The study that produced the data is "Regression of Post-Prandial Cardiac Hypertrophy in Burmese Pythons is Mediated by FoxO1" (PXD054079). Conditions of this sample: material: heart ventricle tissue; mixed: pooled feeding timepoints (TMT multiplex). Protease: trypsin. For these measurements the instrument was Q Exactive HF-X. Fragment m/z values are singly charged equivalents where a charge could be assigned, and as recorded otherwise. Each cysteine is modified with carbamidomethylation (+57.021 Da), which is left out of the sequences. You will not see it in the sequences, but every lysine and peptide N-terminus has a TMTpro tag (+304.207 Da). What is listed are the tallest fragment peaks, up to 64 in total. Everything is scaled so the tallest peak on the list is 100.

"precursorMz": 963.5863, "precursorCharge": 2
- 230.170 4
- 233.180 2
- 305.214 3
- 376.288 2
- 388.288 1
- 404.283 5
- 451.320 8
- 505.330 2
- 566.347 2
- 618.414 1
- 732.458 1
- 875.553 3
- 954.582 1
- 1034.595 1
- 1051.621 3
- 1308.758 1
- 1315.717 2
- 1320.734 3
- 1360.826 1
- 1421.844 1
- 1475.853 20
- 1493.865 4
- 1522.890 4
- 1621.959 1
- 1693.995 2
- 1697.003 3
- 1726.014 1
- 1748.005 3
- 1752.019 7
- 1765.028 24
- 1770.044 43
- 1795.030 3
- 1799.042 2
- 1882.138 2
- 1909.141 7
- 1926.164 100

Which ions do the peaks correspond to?
451.320 [y1 +K]; 566.347 [y2 +D]; 875.553 [y5 +PVI]; 1308.758 [y8 +NYR]; 1421.844 [y9 +L]; 1522.890 [y10 +T]; 404.283 [b1 +V]; 505.330 [b2 +T]; 618.414 [b3 +L]; 732.458 [b4 +N]; 1051.621 [b6 +YR]; 1360.826 [b9 +PVI]; 1475.853 [b10 +D]; 1034.595 [b6-NH3]; 376.288 [a1]; 954.582 [precursor-H2O++]; 1926.164 [precursor]; 305.214 [whole tag]

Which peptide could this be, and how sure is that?
VTLNYRPVIDK (secure)

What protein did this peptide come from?
Succinate dehydrogenase [ubiquinone] flavoprotein subunit, mitochondrial (LOC103055336, A0A9F2RA87), residues 412 to 422.

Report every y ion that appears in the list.
y1, y2, y5, y8, y9 and y10.

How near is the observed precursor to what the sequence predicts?
Calc. m/z 963.5870, error -0.8 ppm.